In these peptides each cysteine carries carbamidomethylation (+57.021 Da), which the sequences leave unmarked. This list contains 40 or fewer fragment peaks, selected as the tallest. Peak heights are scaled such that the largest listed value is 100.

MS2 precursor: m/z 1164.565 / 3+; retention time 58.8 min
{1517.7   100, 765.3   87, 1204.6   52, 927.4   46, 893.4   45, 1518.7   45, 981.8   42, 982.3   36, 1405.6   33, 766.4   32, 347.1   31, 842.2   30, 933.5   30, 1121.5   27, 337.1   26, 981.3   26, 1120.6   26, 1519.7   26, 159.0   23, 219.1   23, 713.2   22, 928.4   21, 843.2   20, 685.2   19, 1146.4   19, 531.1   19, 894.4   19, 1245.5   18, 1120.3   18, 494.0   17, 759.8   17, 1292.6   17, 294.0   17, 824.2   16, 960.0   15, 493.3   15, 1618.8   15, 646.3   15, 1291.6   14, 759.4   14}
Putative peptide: AFQFVETHGEVCPANWTPESPTIKPHPTASR
Assignment confidence: probable
Mods: only the fixed ones; Chemical formula: C156H231N43O47S; Monoisotopic mass: 3490.6728 Da; Precursor neutral mass: 3490.673 Da
Ion assignments: imm W (159.0), b2 (219.1), b3 (347.1), b4 (494.0), y5 (531.1), y12++ (646.3), y14++ (759.4), y7 (765.3), y7 13C (766.4), y8 (893.4), y8 13C (894.4), y17++ (960.0), b10 (1146.4), y11 (1204.6), b11 (1245.5), y12 (1291.6), b12 (1405.6), y14 (1517.7), y14 13C (1518.7), y15 (1618.8)

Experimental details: enzyme=trypsin. For these spectra the fragmentation method was HCD. Fragment tolerance: 0.5 m/z.